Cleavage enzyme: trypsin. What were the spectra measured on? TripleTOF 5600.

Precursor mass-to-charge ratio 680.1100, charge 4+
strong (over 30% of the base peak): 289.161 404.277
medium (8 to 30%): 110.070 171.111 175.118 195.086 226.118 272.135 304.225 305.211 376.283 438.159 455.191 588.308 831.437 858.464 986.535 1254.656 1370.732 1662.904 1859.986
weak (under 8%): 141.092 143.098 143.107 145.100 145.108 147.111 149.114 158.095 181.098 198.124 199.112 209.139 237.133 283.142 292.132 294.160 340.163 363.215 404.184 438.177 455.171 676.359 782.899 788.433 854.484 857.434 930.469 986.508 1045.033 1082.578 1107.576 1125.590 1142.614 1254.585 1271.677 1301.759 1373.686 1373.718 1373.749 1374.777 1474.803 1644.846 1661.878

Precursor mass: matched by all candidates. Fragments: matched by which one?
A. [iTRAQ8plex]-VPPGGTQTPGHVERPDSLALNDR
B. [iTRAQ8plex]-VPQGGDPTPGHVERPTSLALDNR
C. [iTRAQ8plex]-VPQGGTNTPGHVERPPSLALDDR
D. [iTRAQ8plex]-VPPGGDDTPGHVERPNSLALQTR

Result: B, [iTRAQ8plex]-VPQGGDPTPGHVERPTSLALDNR.

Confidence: 99%
Identified fragments: 110.070 Imm-H; 158.095 y(1)-NH3; 175.118 y(1); 195.086 GH internal; 198.124 PQ-CO internal; 209.139 HV-CO internal; 226.118 PQ internal; 237.133 HV internal; 272.135 y(2)-NH3; 283.142 PQG internal; 289.161 y(2); 305.211 whole tag; 340.163 PQGG internal; 376.283 a(1); 404.184 y(3); 404.277 b(1); 455.191 PQGGD internal; 588.308 y(5); 782.899 y(14)++; 788.433 y(7); 831.437 y(15)++; 858.464 b(6); 986.535 y(9); 1045.033 y(20)++; 1125.590 y(10)-NH3; 1142.614 y(10); 1254.656 y(11)-NH3; 1271.677 y(11); 1370.732 y(12); 1644.846 y(15)-NH3; 1661.878 y(15); 1859.986 y(17)